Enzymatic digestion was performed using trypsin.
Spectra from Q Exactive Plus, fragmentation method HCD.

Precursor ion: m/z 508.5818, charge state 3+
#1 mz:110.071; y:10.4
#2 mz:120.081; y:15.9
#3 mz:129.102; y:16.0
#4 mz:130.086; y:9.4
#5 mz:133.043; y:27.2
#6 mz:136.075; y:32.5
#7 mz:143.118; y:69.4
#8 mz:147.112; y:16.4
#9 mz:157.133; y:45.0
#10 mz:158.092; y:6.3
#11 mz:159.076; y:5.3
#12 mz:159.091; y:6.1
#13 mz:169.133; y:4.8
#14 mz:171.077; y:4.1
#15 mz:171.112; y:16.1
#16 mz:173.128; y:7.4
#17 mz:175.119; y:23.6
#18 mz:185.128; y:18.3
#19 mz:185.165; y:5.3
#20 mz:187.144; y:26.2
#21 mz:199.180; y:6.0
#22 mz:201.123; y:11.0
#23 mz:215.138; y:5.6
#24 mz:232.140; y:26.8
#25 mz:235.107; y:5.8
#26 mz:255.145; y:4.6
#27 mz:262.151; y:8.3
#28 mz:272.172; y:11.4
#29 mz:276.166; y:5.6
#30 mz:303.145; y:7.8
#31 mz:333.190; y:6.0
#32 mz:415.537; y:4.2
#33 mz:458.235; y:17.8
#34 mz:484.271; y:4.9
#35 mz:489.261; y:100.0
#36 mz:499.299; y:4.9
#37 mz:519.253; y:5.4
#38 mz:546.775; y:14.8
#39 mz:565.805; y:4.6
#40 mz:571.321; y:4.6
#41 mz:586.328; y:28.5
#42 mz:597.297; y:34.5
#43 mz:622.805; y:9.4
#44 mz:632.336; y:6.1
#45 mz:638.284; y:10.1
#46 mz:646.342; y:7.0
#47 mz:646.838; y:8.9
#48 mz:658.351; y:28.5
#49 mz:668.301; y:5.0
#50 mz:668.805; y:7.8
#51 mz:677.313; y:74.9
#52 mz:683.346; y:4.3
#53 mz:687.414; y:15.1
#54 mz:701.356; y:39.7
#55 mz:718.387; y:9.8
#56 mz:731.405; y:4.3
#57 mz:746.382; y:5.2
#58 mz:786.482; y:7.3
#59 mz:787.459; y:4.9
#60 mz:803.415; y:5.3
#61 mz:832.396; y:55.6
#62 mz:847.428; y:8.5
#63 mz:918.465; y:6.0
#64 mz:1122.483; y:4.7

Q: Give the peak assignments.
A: 175.119 -> y1 +R, 232.140 -> y2 +G, 658.351 -> y6, 489.261 -> y8^2 +YR, 546.775 -> y9^2 +D, 597.297 -> y10^2 +T, 677.313 -> y11^2 +C[Carbamidomethyl], 171.112 -> b2 +GL, 158.092 -> y1-NH3, 668.301 -> y11-H2O^2, 668.805 -> y11-NH3^2, 638.284 -> b11-NH3^2, 143.118 -> a2, 303.145 -> a3, 173.128 -> int. SL-CO, 201.123 -> int. SL, 133.043 -> imm. C(cam), 136.075 -> imm. Y

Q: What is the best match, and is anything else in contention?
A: GLC[Carbamidomethyl]TDYRPSLEGR
Confidence in the match: 0.99

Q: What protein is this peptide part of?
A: Vacuolar protein sorting-associated protein 11 homolog (Vps11, Q91W86), residues 566 to 578.

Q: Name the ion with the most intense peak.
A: The annotation at m/z 489.261 is y8^2, which stands for the last 8 residues (YRPSLEGR), charge 2+.

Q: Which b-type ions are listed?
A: b2.